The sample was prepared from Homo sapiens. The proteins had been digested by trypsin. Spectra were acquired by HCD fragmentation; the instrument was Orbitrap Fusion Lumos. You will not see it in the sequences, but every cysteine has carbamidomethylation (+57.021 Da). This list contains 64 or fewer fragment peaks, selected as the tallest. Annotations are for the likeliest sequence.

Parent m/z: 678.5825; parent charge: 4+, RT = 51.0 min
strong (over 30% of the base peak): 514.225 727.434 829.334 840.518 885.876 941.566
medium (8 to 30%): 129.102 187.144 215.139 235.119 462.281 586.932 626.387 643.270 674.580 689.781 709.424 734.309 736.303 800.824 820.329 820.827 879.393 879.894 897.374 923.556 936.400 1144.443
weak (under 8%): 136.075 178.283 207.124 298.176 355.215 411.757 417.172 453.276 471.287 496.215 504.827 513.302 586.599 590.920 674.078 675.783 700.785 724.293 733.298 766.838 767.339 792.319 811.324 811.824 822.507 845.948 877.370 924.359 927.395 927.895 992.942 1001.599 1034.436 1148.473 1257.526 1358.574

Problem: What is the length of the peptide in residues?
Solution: It contains 25 residues.

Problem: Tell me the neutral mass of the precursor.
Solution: Taking the proton mass 1.00728 off the m/z and then multiplying by 4 gives 2710.301 Da.

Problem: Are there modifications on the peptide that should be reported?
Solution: No modifications to list.

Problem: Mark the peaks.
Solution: y4 (417.17), y5 (514.23), y7 (734.31), y8 (897.37), y9 (1034.44), y10 (1148.47), y11(2+) (643.27), y12(2+) (700.79), y13(2+) (736.30), y14(2+) (800.82), y15(2+) (829.33), y16(2+) (885.88), y16(3+) (590.92), y17(2+) (936.40), y18(2+) (992.94), b5 (513.30), b6 (626.39), b7 (727.43), b8 (840.52), b9 (941.57), b9(2+) (471.29), y5-H2O (496.22), y15-H2O(2+) (820.33), y15-NH3(2+) (820.83), y16-NH3(2+) (877.37), y17-H2O(2+) (927.40), y17-NH3(2+) (927.90), b7-H2O (709.42), b7-H2O(2+) (355.22), b8-H2O (822.51), b8-H2O(2+) (411.76), b9-H2O (923.56), b9-H2O(2+) (462.28), prec-H2O(4+) (674.08), internal LT-CO (187.14), internal PH-CO (207.12), internal LT (215.14), internal PH (235.12), internal PSL (298.18), imm(Y) (136.08)

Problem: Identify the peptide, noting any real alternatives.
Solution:
* KPSLSLTLTLGEADHNHYGYPHSSS | 0.99

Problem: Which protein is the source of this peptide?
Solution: Phospholipid phosphatase 2 (PLPP2, O43688), residues 264 to 288.